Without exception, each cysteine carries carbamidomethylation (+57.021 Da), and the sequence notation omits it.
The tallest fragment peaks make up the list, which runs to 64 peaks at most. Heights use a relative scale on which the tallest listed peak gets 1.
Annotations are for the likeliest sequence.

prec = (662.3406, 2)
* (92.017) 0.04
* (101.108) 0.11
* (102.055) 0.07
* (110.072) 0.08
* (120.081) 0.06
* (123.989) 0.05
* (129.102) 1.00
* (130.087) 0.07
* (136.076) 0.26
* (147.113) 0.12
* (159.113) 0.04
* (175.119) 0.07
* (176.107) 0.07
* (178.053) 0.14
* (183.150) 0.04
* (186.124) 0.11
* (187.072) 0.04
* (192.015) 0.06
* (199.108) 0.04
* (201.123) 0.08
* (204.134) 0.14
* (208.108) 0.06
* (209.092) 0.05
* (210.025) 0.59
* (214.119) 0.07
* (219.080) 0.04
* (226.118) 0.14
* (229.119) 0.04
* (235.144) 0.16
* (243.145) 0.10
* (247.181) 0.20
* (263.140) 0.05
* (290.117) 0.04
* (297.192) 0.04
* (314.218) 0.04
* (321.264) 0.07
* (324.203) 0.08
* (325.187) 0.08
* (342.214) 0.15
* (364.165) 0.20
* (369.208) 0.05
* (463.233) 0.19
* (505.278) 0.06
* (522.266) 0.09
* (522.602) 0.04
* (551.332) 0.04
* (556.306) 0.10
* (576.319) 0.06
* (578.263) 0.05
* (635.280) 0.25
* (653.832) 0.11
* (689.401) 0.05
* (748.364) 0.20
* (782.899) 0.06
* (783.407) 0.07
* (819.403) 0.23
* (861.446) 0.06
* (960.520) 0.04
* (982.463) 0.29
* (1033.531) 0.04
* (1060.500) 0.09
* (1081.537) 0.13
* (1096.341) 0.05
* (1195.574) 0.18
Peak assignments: 101.11 [a1]; 129.10 [y1-H2O]; 130.09 [y1-NH3]; 136.08 [imm. Y]; 147.11 [y1]; 186.12 [y2-H2O]; 204.13 [y2]; 214.12 [int(NV)]; 226.12 [b2-NH3]; 235.14 [int(VY-CO)]; 243.15 [b2]; 263.14 [int(VY)]; 314.22 [a3]; 324.20 [b3-H2O]; 325.19 [b3-NH3]; 342.21 [b3]; 364.17 [y3]; 463.23 [y4]; 505.28 [b4]; 576.32 [b5]; 578.26 [y5]; 635.28 [y6]; 653.83 [precursor-NH3++]; 689.40 [b6]; 748.36 [y7]; 819.40 [y8]; 861.45 [b8]; 960.52 [b9]; 982.46 [y9]; 1081.54 [y10]; 1195.57 [y11]
Hits:
1. KNVYALGDVCGK: 0.99
Modified residues: only the fixed ones | Calculated monoisotopic mass: 1322.6653 Da | Precursor error: +1.0 ppm | Bond coverage: 11 of 11 | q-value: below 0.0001 | From protein: Glutathione reductase (NEMVEDRAFT_v1g164144, A7RYC0) | Residues: 303-314 | Protein's organism: Nematostella vectensis | Residues whose order the peaks leave open: none

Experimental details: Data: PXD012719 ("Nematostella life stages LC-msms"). Species of origin: Nematostella vectensis. Digested with trypsin. Acquisition details: instrument Q Exactive, fragmentation HCD.